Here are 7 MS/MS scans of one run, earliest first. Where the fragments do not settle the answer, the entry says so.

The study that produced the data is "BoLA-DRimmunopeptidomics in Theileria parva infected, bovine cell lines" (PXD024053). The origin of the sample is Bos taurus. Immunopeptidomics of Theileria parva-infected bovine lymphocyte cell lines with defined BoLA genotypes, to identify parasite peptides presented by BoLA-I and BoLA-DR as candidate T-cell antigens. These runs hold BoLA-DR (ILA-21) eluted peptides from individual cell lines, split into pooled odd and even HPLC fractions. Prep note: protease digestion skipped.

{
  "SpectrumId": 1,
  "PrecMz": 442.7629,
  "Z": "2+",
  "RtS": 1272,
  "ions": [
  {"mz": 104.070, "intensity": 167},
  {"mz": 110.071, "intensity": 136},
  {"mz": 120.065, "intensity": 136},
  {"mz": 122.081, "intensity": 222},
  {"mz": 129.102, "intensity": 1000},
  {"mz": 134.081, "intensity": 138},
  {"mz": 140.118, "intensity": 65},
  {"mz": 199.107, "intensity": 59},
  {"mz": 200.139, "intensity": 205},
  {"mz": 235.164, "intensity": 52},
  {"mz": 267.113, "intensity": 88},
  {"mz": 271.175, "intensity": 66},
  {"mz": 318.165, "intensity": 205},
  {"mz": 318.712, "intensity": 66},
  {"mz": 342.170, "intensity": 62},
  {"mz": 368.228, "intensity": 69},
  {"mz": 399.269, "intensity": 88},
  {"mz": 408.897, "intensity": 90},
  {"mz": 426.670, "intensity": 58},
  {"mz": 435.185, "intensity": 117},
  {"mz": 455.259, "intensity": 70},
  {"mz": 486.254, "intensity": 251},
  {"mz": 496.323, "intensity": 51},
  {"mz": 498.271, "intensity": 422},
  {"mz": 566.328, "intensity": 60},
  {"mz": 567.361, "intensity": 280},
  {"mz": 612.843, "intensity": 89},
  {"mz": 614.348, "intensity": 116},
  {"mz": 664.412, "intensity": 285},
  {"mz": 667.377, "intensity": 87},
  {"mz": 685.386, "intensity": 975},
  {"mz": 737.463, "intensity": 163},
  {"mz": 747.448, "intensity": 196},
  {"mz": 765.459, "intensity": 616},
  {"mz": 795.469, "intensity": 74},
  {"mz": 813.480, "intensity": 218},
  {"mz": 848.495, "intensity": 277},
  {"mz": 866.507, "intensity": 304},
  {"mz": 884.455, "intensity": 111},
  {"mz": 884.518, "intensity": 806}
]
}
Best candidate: AKAKPAPTT
Chance of being right: 99%
Peak annotations: 685.386 [y7] | 884.518 [precursor] | 765.459 [b8] | 664.412 [b7] | 567.361 [b6] | 486.254 [y5] | 813.480 [y8] | 318.165 [y3] | 200.139 [b2] | 747.448 [b8-18] | 737.463 [a8] | 120.065 [y1] | 614.348 [y6] | 399.269 [b4] | 667.377 [y7-18] | 795.469 [y8-18] | 368.228 [internal AKPA] | 271.175 [b3] | 199.107 [internal PT] | 496.323 [b5]

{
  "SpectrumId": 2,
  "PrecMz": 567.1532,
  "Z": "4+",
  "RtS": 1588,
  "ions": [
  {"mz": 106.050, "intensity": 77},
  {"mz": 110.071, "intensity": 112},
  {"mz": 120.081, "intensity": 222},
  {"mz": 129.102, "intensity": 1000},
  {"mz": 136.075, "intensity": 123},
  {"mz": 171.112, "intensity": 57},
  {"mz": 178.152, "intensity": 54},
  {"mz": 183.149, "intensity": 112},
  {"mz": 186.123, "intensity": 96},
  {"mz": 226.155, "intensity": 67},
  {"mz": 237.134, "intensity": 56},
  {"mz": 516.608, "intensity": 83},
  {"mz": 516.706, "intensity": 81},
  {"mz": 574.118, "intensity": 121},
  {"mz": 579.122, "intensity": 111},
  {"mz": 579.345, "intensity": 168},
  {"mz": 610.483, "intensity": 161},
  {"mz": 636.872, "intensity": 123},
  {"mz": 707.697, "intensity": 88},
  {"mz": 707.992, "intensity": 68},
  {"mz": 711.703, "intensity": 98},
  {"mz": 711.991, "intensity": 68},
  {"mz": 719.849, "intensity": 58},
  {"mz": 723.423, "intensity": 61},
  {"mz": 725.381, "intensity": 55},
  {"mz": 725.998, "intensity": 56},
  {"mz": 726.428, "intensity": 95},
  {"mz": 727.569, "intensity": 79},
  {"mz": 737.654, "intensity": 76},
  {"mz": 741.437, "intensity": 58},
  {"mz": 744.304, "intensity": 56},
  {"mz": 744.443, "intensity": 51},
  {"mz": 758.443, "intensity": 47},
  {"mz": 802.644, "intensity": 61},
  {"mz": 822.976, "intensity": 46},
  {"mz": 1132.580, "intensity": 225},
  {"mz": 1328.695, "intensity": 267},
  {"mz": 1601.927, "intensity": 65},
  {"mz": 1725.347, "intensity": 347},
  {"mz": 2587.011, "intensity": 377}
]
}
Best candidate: not identified

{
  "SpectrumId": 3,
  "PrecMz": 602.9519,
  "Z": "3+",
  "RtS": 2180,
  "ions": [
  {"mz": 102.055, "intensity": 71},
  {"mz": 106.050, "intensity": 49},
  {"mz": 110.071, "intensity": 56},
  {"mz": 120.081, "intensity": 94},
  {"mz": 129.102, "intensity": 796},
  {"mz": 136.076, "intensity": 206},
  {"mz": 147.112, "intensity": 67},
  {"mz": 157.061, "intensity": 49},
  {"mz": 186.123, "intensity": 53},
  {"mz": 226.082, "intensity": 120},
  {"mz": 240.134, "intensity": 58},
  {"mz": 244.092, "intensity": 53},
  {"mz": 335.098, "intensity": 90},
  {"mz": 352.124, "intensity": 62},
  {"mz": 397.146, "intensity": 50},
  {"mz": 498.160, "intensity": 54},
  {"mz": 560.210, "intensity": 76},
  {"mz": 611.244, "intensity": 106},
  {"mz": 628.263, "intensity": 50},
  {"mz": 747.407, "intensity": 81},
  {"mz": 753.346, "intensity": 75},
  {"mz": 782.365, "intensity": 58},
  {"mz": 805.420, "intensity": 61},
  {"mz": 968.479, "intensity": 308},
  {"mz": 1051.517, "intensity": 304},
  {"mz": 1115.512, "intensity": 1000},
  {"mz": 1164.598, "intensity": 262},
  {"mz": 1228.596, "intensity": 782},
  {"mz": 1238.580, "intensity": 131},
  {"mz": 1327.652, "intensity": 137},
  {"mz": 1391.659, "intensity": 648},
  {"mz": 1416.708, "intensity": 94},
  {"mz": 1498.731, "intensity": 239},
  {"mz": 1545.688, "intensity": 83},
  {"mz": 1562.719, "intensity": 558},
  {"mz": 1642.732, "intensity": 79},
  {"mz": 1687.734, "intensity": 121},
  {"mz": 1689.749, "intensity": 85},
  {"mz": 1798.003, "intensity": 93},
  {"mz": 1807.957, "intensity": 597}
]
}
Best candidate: no confident match
Part of the spectrum fits: ENGNYIM[Oxidation]YARATSGDK, 3+, precursor 602.61. Ions: 147.112 [y1] | 244.092 [b2] | 805.420 [y8] | 968.479 [y9] | 1115.512 [y10] | 1228.596 [y11] | 1391.659 [y12] | 1562.719 [y14]

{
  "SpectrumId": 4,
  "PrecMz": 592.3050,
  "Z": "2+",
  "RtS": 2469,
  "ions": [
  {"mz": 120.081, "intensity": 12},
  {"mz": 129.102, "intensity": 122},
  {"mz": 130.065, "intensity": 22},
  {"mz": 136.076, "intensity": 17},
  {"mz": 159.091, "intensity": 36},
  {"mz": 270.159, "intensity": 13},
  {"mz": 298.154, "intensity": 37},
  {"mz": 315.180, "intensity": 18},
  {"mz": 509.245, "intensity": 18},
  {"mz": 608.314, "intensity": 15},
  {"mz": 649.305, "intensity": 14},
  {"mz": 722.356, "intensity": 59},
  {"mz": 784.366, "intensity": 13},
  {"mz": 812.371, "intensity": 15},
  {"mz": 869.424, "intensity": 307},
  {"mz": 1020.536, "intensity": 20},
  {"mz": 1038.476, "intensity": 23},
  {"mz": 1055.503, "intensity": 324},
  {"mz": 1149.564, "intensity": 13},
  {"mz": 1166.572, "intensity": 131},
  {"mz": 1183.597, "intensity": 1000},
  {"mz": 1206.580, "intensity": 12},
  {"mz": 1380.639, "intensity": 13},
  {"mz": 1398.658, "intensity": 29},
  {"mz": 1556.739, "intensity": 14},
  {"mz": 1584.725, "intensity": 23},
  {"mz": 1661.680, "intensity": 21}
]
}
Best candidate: KWFNVRNGY
Chance of being right: 99%
Peak annotations: 1183.597 [precursor] | 1055.503 [y8] | 869.424 [y7] | 722.356 [y6] | 298.154 [b2-17] | 159.091 [Imm-W] | 1038.476 [y8-17] | 315.180 [b2] | 509.245 [y4] | 136.076 [Imm-Y] | 608.314 [y5] | 120.081 [Imm-F]
Likely also present: GGGKYWYFKHSSWNG, 3+, precursor 591.94. Ions: 649.305 [b6] | 812.371 [b7] | 1398.658 [b12] | 1584.725 [b13]

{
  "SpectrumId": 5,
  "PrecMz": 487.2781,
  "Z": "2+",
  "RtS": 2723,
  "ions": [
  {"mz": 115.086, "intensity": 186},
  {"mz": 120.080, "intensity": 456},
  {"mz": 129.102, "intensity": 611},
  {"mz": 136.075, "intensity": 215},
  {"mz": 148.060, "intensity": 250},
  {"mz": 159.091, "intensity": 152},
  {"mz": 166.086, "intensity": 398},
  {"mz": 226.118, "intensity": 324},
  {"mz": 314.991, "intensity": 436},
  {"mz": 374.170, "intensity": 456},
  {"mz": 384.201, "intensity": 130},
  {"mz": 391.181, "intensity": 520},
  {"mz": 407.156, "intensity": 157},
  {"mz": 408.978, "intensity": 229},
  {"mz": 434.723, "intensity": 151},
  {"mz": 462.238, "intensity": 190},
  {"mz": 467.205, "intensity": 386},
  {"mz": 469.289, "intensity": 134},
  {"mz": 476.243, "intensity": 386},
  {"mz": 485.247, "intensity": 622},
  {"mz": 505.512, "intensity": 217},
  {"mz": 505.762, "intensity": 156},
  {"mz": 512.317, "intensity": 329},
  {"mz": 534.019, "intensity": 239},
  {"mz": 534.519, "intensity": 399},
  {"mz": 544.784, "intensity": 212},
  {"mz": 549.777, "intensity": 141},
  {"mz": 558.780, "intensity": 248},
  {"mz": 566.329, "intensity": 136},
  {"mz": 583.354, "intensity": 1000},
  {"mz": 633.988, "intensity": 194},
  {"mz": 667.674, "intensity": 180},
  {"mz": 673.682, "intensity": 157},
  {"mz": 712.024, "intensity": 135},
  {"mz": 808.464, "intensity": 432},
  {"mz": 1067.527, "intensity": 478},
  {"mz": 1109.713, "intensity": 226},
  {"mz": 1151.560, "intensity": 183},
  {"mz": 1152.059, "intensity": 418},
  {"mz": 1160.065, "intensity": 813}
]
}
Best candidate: GKINVAPQF
Chance of being right: 65%
Peak annotations: 583.354 [b6] | 374.170 [y3-17] | 120.080 [Imm-F] | 808.464 [b8] | 166.086 [y1] | 512.317 [b5] | 462.238 [y4] | 566.329 [b6-17]

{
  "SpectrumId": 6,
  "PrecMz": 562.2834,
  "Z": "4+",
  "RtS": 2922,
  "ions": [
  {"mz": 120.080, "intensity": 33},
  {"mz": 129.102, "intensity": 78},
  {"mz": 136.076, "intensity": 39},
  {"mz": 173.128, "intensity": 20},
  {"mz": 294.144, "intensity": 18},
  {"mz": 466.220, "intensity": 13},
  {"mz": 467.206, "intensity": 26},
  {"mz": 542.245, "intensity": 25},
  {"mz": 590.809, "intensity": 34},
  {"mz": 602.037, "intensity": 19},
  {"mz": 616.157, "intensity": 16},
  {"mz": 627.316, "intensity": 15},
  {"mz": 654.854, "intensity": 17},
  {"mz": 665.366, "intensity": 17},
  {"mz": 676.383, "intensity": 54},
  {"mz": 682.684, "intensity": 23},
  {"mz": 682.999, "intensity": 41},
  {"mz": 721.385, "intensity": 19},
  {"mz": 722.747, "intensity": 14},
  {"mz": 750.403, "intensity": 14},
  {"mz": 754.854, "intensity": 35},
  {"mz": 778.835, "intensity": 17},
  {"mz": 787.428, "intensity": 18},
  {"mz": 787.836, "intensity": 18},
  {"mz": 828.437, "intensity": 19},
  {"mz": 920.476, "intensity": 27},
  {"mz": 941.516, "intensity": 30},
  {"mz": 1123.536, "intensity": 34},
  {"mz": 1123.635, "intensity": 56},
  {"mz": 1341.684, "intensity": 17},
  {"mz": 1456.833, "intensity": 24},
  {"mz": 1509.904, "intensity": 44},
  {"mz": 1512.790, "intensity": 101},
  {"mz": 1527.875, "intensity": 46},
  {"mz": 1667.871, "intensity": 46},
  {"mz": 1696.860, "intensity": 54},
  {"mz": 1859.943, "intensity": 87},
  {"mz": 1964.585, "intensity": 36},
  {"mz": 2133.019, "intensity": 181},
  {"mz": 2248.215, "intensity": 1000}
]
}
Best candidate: LSGEYSIIGRTMVVHEKPDD
Chance of being right: 35%
Peak annotations: 2133.019 [y19] | 1859.943 [y16] | 1696.860 [y15] | 136.076 [Imm-Y] | 920.476 [b9] | 173.128 [a2]

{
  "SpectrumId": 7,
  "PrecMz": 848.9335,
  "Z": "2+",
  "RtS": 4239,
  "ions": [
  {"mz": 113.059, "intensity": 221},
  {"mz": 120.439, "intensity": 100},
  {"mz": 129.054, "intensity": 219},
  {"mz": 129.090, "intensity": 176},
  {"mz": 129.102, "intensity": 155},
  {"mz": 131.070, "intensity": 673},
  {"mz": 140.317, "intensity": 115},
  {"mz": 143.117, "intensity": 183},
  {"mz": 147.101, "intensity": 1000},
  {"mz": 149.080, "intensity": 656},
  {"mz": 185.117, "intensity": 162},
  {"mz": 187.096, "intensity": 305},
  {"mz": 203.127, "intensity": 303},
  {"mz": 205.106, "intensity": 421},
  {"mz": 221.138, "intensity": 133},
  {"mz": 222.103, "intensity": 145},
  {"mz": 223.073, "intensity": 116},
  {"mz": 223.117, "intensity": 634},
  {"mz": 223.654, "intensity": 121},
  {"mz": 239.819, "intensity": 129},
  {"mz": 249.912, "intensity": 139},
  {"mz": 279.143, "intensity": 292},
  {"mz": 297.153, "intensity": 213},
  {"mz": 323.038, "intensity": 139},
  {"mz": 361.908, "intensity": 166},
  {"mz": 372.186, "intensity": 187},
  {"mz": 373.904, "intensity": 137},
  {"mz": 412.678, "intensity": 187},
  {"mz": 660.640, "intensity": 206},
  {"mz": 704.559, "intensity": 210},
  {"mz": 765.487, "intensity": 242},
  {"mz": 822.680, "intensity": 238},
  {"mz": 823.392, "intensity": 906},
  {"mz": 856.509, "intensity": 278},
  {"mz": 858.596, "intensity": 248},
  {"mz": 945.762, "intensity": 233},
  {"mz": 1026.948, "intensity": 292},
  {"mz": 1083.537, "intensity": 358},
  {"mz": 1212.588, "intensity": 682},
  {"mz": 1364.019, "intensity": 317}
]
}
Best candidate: no reliable match